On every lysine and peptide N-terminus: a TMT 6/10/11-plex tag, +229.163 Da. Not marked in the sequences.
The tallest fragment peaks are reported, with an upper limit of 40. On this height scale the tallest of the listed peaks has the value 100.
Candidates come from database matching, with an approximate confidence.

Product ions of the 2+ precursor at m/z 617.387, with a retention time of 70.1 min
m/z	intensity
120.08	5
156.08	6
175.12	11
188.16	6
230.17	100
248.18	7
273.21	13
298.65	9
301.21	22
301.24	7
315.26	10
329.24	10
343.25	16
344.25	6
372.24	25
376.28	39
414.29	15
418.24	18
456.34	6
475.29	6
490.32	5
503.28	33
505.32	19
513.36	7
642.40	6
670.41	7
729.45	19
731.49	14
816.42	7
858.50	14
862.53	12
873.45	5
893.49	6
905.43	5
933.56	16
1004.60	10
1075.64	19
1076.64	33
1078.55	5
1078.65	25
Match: AAMLLEK (prob. 95%)
PTMs: only the fixed ones
Molecular formula: C50[13C]8H102N10[15N]2O14S
Monoisotopic mass: 1232.7568 Da
Matched intensity: 56%
Bond coverage: 5 of 6
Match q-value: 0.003
Observed mass: 1232.759 Da
Residues whose order the peaks leave open: none
Peak assignments: 376.28 y1+ +K; 505.32 y2+ +E; 731.49 y4+ +LL; 862.53 y5+ +M; 933.56 y6+ +A; 301.21 b1+ +A; 372.24 b2+ +A; 503.28 b3+ +M; 729.45 b5+ +LL; 858.50 b6+ +E; 273.21 a1+; 344.25 a2+; 475.29 a3+; 230.17 tag ion

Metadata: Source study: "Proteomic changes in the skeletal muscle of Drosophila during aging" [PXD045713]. The sample was taken from Drosophila melanogaster. Thoraces (50 per sample) homogenised in 8 M urea, LysC/trypsin digestion, TMT 10-plex labelling, pooled, basic pH reverse-phase fractionation, acidic pH C18 nanoLC-MS/MS on Orbitrap Fusion, data-dependent HCD. Conditions of this sample: run type: fraction series; strain: w1118; material: thorax (skeletal muscle), male; mixed conditions: age 1 week and 8 weeks; fraction: 6. Digestion: trypsin. Fragmentation by HCD; spectra measured on Orbitrap Fusion.